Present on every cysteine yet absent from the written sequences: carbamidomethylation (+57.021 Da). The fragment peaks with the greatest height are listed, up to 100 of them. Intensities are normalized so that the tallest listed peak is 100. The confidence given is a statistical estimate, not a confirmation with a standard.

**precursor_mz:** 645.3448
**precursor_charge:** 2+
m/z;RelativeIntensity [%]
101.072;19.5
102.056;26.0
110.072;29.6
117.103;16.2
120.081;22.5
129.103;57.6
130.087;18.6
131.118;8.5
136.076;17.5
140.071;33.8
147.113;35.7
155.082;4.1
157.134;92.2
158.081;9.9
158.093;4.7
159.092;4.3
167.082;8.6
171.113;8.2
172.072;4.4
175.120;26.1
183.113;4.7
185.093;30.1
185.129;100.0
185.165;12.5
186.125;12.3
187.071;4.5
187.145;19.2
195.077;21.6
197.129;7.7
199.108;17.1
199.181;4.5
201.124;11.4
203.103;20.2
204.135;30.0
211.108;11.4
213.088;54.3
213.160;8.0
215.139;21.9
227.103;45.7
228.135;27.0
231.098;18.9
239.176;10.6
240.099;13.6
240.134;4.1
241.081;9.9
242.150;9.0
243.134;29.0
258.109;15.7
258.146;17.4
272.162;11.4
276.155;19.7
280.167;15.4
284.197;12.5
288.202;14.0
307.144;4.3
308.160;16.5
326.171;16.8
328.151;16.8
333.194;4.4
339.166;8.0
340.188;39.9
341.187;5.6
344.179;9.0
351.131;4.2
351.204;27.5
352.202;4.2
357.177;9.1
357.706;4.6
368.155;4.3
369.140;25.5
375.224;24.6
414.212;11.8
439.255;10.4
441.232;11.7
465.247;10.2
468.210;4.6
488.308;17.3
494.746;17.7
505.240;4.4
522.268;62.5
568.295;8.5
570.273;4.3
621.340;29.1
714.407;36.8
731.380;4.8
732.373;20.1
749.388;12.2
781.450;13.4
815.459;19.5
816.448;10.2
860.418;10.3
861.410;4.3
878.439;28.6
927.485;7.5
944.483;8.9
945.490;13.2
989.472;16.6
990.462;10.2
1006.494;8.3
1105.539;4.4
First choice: ALVQEQVGNFGK
ID confidence: confident
Competing matches: none
Mods: none | Calculated monoisotopic mass: 1288.6776 Da | Precursor mass error: -1.9 ppm | Matched intensity: 38% | Cleavages seen: 9 of 11 | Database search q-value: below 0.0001 | Protein's organism: Neurospora crassa | Precursor neutral mass: 1288.675 Da | Order taken from the database: A1-L2, E5-Q6
Peak assignments: 185.129 (b2); 157.134 (a2); 522.268 (y5); 129.103 (y1-18); 147.113 (y1); 204.135 (y2); 621.340 (y6); 878.439 (y8); 351.204 (y3); 102.056 (E immonium); 120.081 (F immonium); 732.373 (y7-17); 101.072 (Q immonium); 130.087 (y1-17); 494.746 (y9-18^2+); 989.472 (y9-17); 284.197 (b3); 186.125 (y2-18); 465.247 (y4); 357.177 (internal VQE); 1006.494 (y9); 339.166 (internal VQE-18); 505.240 (y5-17); 333.194 (y3-18); 861.410 (y8-17)

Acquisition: Sample: Neurospora crassa. The sample: strain: FGSC 2489; genotype: wild type; medium: Vogel's salts, pre-grown on 2% sucrose; treatment: D-xylose; dose: 2 mM; time: 2 minute. The protease here was trypsin. The data come from Q Exactive.